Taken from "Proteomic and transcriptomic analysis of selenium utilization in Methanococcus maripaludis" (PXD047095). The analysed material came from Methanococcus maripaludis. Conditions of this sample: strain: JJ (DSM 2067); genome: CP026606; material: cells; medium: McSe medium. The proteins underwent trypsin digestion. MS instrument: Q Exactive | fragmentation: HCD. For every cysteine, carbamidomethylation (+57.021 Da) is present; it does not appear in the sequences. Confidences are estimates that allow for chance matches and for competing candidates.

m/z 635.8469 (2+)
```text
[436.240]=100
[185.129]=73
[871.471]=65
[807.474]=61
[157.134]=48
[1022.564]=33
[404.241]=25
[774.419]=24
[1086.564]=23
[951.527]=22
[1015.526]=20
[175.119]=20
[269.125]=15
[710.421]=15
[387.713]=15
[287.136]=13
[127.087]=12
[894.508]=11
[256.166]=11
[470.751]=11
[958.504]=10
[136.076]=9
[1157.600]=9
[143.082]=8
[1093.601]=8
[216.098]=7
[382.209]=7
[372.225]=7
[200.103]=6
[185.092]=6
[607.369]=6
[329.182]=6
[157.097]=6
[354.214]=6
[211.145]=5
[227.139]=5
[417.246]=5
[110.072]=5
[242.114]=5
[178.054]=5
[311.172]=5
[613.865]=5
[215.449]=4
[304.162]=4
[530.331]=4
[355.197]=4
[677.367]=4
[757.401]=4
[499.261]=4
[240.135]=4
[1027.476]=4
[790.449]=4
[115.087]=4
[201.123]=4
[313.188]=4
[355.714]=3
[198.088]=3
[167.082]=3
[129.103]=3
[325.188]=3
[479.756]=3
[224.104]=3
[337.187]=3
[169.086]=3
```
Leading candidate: IAAGSPPM[+15.9949]ILER (firm, 99%)
Mods: oxidation on M8
Chemical formula: C55H95N15O17S
Theoretical neutral mass: 1269.6751 Da
Mass error: +3.3 ppm
Matched intensity: 85%
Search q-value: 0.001
Order not shown by the fragments: none
Interpreted peaks:
internal AA-CO 115.087
internal AA 143.082
internal SP-CO 157.097
a2 157.134
internal SP-H2O 167.082
y1 175.119
internal SP 185.092
b2 185.129
internal AGS-H2O 198.088
internal AAG 200.103
internal AGS 216.098
internal GSP-H2O 224.104
internal GSP 242.114
b3 256.166
y2-NH3 287.136
y2 304.162
b4 313.188
y6-CH4SO^2 355.714
b5-H2O 382.209
y6^2 387.713
y7-CH4SO^2 404.241
y3 417.246
y7^2 436.240
y8-H2O^2 470.751
y8^2 479.756
y9-H2O^2 499.261
y4 530.331
y5 677.367
y6-CH4SO 710.421
y6 774.419
b9-CH4SO 790.449
y7-CH4SO 807.474
y7 871.471
y8-CH4SO 894.508
y9-CH4SO 951.527
y8 958.504
y9 1015.526
y10-CH4SO 1022.564
y10 1086.564
y11-CH4SO 1093.601
y11 1157.600